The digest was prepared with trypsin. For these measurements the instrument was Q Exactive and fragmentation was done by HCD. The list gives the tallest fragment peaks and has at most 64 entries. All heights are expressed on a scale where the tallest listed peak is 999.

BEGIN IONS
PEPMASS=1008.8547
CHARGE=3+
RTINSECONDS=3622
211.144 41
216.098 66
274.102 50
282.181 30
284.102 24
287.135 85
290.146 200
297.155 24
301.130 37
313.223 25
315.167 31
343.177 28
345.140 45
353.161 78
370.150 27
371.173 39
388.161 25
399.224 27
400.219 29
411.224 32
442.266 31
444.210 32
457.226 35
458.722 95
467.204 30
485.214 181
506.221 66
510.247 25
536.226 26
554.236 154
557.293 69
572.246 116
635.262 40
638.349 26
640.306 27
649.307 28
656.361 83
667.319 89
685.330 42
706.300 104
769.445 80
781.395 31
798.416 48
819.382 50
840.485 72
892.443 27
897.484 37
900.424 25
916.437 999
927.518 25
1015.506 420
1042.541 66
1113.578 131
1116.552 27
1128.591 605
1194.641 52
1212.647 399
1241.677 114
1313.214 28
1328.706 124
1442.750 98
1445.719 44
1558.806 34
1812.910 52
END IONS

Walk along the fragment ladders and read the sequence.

The neutral mass is 3023.542 Da for the 3+ precursor at m/z 1008.8547.

y ladder, read from the C-terminal end, beginning with water plus a proton (19.018):
y2 290.146: +271.128 = a gap that fits D + R (order open)
y4 506.221: +216.075 = a gap that fits D + T, or E + S (order open)
y5 635.262: +129.041 = E
y6 706.300: +71.038 = A
y7 819.382: +113.082 = L/I
y8 916.437: +97.055 = P
y9 1015.506: +99.069 = V
y10 1128.591: +113.085 = L/I
y11 1241.677: +113.086 = L/I
y12 1328.706: +87.029 = S
y13 1442.750: +114.044 = N
y? 1812.910: +370.160 = a gap of unknown composition
From the final y ion to the whole peptide (MH+): 1211.64 = a gap of unknown composition

b series, reading in from the N-terminus, initial value a proton (1.007):
b? 313.223: +312.216 = perhaps R + R
b? 442.266: +129.043 = E
b? 557.293: +115.027 = D
b? 656.361: +99.068 = V
b? 769.445: +113.084 = L/I
b? 840.485: +71.040 = A
b? 927.518: +87.033 = S
b? 1042.541: +115.023 = D
b? 1113.578: +71.037 = A
b? 1212.647: +99.069 = V

Putting the steps together: [312.216 Da]EDVLASDAV[370.160 Da]NSLLVPLAE[216.075 Da][271.128 Da]. This is not a full sequence. Any L could be I.

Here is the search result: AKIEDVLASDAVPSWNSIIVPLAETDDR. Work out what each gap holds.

The gap of 312.216 is AKI, calculated 312.216.
The gap of 370.160 is PSW, calculated 370.164.
The gap of 216.075 is TD, calculated 216.075.
The gap of 271.128 is DR, calculated 271.128.
The whole peptide comes to 3023.545 Da, against 3023.542 measured.

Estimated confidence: secure, 99%
What each peak is: int(PL) (211.144) | int(ASD) (274.102) | int(PLA) (282.181) | y2 (290.146) | int(NSI-18) (297.155) | int(WN) (301.130) | b3 (313.223) | int(NSI) (315.167) | y6-17^2+ (345.140) | int(PSW-18) (353.161) | int(SWN-18) (370.150) | int(PSW) (371.173) | int(SWN) (388.161) | int(DVLA) (399.224) | int(PLAE) (411.224) | b4 (442.266) | y8^2+ (458.722) | int(PSWN) (485.214) | y4 (506.221) | b5 (557.293) | int(PSWNS) (572.246) | y5 (635.262) | b6-18 (638.349) | b6 (656.361) | int(PSWNSI) (685.330) | y6 (706.300) | b7 (769.445) | y7 (819.382) | b8 (840.485) | b17^2+ (892.443) | y8 (916.437) | b9 (927.518) | y9 (1015.506) | b10 (1042.541) | b11 (1113.578) | y10 (1128.591) | b12-18 (1194.641) | b12 (1212.647) | y11 (1241.677) | y12 (1328.706) | y13 (1442.750) | y16 (1812.910)